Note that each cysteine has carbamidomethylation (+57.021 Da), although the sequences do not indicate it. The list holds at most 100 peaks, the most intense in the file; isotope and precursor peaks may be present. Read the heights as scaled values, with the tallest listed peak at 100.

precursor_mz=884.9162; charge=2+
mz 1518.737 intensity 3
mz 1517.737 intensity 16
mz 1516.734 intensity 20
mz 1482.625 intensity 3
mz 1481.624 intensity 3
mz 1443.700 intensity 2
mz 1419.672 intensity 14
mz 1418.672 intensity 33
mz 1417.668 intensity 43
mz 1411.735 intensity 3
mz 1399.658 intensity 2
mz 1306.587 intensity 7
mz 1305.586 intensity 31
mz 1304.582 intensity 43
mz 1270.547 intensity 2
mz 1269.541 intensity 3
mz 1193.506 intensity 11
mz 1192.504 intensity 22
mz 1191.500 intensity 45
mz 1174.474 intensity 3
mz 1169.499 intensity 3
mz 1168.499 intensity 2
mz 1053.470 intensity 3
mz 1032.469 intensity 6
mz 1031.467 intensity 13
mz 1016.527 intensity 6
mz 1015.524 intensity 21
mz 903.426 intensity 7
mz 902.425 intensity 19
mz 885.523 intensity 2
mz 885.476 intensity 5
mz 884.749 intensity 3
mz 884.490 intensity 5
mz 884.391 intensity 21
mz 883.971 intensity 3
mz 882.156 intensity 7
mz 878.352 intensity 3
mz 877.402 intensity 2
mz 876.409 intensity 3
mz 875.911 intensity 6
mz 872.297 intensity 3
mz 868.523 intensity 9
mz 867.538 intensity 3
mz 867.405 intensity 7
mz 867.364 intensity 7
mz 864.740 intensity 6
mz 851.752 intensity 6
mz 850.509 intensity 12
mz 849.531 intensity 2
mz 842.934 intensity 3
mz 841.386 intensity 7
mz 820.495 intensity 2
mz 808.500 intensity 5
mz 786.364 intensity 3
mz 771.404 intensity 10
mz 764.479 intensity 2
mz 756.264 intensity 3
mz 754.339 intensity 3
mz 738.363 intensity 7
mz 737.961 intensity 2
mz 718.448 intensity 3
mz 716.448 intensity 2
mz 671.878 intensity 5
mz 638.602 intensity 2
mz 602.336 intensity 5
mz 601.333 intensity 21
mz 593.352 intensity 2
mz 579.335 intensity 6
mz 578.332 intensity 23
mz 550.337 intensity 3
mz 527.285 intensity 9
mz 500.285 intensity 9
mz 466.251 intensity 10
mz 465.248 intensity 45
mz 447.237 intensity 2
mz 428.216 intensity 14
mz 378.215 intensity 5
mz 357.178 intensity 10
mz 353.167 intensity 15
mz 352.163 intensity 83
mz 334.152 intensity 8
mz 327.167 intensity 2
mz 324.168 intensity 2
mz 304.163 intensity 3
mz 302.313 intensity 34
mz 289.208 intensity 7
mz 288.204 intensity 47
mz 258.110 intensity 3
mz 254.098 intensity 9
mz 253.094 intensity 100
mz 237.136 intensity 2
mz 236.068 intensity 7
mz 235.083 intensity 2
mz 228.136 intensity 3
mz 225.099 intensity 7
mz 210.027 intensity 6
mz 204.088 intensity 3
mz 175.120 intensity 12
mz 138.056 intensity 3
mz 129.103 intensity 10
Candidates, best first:
  DHVLLCEGEDTPDLR (prob. 99%)
Modifications: only the fixed ones
Molecular formula: C73H117N21O28S
Matched intensity: 73%
Protein: Jupiter microtubule associated homolog 2 (JPT2, A0AAA9SSJ4)
Organism: Bos taurus
Precursor neutral mass: 1767.818 Da
Residues the ladder does not order: D1-H2, G8-E9, P12-D13
Fragment annotation:
m/z 175.120: y1
m/z 225.099: a2
m/z 235.083: b2-H2O
m/z 237.136: int HV
m/z 253.094: b2
m/z 254.098: b2 isotope
m/z 288.204: y2
m/z 289.208: y2 isotope
m/z 324.168: a3
m/z 334.152: b3-H2O
m/z 352.163: b3
m/z 353.167: b3 isotope
m/z 447.237: b4-H2O
m/z 465.248: b4
m/z 466.251: b4 isotope
m/z 500.285: y4
m/z 550.337: a5
m/z 578.332: b5
m/z 579.335: b5 isotope
m/z 601.333: y5
m/z 602.336: y5 isotope
m/z 738.363: b6
m/z 867.405: b7
m/z 875.911: p-H2O^2+
m/z 876.409: p-H2O^2+ isotope
m/z 902.425: y8
m/z 903.426: y8 isotope
m/z 1031.467: y9
m/z 1032.469: y9 isotope
m/z 1053.470: b9
m/z 1168.499: b10
m/z 1169.499: b10 isotope
m/z 1174.474: y10-NH3
m/z 1191.500: y10
m/z 1192.504: y10 isotope
m/z 1193.506: y10 2nd isotope
m/z 1269.541: b11
m/z 1270.547: b11 isotope
m/z 1304.582: y11
m/z 1305.586: y11 isotope
m/z 1306.587: y11 2nd isotope
m/z 1399.658: y12-H2O
m/z 1417.668: y12
m/z 1418.672: y12 isotope
m/z 1419.672: y12 2nd isotope
m/z 1481.624: b13
m/z 1482.625: b13 isotope
m/z 1516.734: y13
m/z 1517.737: y13 isotope
m/z 1518.737: y13 2nd isotope

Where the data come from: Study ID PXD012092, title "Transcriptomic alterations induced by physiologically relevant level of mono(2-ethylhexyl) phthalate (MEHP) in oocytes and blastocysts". Sample source (organism): Bos taurus. Experimental condition: material: in vitro matured oocytes (pool of 200). Protein digestion was performed with trypsin. Instrument used: Q Exactive.